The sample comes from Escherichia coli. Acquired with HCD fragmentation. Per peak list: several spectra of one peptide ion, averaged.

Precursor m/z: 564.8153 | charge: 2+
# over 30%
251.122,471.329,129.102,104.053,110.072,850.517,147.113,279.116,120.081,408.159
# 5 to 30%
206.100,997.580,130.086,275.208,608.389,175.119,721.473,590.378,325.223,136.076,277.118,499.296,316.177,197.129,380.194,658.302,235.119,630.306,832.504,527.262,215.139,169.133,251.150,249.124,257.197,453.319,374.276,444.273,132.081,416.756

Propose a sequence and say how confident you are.
MFEIHPVKK
Estimated confidence: confident

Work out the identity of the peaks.
immonium M at 104.053 | immonium H at 110.072 | immonium F at 120.081 | y1-H2O at 129.102 | y1-NH3 at 130.086 | y1 at 147.113 | internal-PV-CO at 169.133 | internal-PV at 197.129 | internal-HP at 235.119 | internal-FE-CO at 249.124 | a2 at 251.122 | internal-IH at 251.150 | y2-H2O at 257.197 | y2 at 275.208 | internal-FE at 277.118 | b2 at 279.116 | internal-PVK at 325.223 | y3 at 374.276 | internal-EIH at 380.194 | b3 at 408.159 | y7-H2O^2 at 416.756 | y4-H2O at 453.319 | y4 at 471.329 | y8^2 at 499.296 | internal-FEIH at 527.262 | y5 at 608.389 | a5 at 630.306 | b5 at 658.302 | y6 at 721.473 | y7-H2O at 832.504 | y7 at 850.517 | y8 at 997.580

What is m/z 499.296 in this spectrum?
The signal at m/z 499.296 is annotated y8^2: the last 8 residues (FEIHPVKK), charge 2+.

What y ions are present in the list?
y1, y2, y3, y4, y5, y6, y7 and y8.